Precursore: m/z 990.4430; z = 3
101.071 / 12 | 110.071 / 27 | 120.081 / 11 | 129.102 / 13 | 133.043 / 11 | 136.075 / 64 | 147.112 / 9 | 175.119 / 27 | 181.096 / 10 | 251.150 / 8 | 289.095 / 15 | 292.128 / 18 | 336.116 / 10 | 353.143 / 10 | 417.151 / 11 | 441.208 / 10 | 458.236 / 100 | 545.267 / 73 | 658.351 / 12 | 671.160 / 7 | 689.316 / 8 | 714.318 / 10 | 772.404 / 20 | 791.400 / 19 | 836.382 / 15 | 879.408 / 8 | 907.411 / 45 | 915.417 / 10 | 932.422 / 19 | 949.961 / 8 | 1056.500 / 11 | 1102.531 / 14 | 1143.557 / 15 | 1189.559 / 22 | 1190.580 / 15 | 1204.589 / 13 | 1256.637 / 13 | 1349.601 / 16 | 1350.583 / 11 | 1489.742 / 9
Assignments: 175.12: y1, 181.10: y3²⁺, 458.24: y4, 545.27: y5, 658.35: y6, 772.40: y7, 932.42: y8, 1102.53: y10, 1189.56: y11, 1349.60: y12, 689.32: b5, 836.38: b6, 907.41: b7, 1204.59: b10, 441.21: y4-NH3, 915.42: y8-NH3, 289.10: C[+57.0215]Q internal, 101.07: imm(Q), 120.08: imm(F), 133.04: imm(C(cam))
Match: KWDMQFAPSIC[+57.0215]QQC[+57.0215]SIGC[+57.0215]NISPGER, 99%
Modified residues: carbamidomethylation on C11, carbamidomethylation on C14 and carbamidomethylation on C18
Formula: C124H193N37O40S4
Error: -0.6 ppm
Explained intensity: 61%
Bonds covered: 14 of 24

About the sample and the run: For digestion, trypsin was used. Fragmentation by HCD; spectra measured on Q Exactive HF.